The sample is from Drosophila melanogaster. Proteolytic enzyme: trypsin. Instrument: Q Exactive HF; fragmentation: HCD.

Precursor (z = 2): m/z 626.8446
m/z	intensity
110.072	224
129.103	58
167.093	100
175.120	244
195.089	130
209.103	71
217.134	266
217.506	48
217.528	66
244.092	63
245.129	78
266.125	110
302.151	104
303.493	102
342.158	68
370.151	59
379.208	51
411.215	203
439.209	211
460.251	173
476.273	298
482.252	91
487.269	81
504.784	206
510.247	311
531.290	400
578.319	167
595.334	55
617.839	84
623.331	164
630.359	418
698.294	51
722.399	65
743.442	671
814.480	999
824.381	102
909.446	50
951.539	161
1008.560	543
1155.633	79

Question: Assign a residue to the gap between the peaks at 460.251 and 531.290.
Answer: A gap of 71.039 fits alanine (A), residue mass 71.037.

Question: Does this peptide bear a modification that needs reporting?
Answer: No modification to report.

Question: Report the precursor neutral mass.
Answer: It is 1251.675 Da, since (m/z − 1.00728) × 2 gives that value.

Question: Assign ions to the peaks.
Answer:
| m/z | ion |
|---|---|
| 175.120 | y1 |
| 460.251 | y4 |
| 531.290 | y5 |
| 630.359 | y6 |
| 743.442 | y7 |
| 814.480 | y8 |
| 951.539 | y9 |
| 476.273 | y9^2+ |
| 1008.560 | y10 |
| 504.784 | y10^2+ |
| 1155.633 | y11 |
| 578.319 | y11^2+ |
| 245.129 | b2 |
| 302.151 | b3 |
| 439.209 | b4 |
| 510.247 | b5 |
| 623.331 | b6 |
| 722.399 | b7 |
| 217.134 | a2 |
| 411.215 | a4 |
| 482.252 | a5 |
| 595.334 | a6 |
| 617.839 | parent-H2O^2+ |
| 167.093 | GH-CO internal |
| 195.089 | GH internal |
| 209.103 | HA internal |
| 266.125 | GHA internal |
| 342.158 | FGH internal |
| 379.208 | GHAL internal |
| 110.072 | imm. H |

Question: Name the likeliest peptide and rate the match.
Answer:
1. PFGHALVAGIDR (99%)

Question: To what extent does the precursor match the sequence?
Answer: Compared with the calculated m/z (626.8435), the error amounts to +1.8 ppm.

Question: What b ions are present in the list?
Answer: b2, b3, b4, b5, b6 and b7.

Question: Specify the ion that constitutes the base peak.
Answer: Ion y8 is the peak at m/z 814.480: the last 8 residues (ALVAGIDR), charge 1+.